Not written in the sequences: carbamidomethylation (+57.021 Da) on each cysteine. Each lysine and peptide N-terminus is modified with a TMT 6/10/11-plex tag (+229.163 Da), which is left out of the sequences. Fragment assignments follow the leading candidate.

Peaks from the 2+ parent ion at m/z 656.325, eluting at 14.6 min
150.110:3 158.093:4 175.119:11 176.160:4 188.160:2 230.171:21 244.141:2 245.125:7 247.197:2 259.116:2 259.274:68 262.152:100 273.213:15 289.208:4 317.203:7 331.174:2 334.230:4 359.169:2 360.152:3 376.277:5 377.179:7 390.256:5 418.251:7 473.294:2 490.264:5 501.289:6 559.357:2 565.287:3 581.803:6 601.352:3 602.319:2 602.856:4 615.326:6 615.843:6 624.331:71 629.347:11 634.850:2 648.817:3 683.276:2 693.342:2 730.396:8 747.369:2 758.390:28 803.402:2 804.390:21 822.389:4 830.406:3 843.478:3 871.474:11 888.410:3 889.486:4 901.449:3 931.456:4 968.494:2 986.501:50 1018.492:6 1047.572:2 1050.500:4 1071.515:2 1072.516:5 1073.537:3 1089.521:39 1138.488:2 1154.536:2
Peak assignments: y1+ +R at 175.12 | y2+ +S at 262.15 | y3+ +N[+0.9840] at 377.18 | y4+ +L at 490.26 | y6+ +QE at 747.37 | b1+ +S at 317.20 | b2+ +T at 418.25 | b3+ +M[+15.9949] at 565.29 | b4+ +Q at 693.34 | b5+ +E at 822.39 | b7+ +LN[+0.9840] at 1050.50 | y1-NH3+ at 158.09 | y2-H2O+ at 244.14 | y2-NH3+ at 245.13 | y3-H2O+ at 359.17 | y3-NH3+ at 360.15 | y7-CH4SO+ at 830.41 | y8-CH4SO+ at 931.46 | b3-CH4SO+ at 501.29 | b4-CH4SO+ at 629.35 | b5-CH4SO+ at 758.39 | b6-CH4SO+ at 871.47 | b7-CH4SO+ at 986.50 | b8-CH4SO+ at 1073.54 | a1+ at 289.21 | a2+ at 390.26 | precursor-CH4SO++ at 624.33 | intact tag at 230.17
Shortlist: {"STM[+15.9949]QELN[+0.9840]SR": "99%"}
Explained intensity: 61% | Backbone bonds with an ion: 8 of 8 | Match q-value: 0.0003 | Taxon: Homo sapiens | Precursor neutral mass: 1310.635 Da

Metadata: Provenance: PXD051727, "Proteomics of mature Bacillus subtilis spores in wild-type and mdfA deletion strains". Species: Bacillus subtilis PY79. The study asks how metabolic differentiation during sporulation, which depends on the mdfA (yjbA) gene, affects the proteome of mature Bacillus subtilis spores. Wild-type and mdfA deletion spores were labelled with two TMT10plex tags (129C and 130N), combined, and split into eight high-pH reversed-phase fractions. Proteins were subjected to digestion with trypsin. The instrument was Orbitrap Fusion.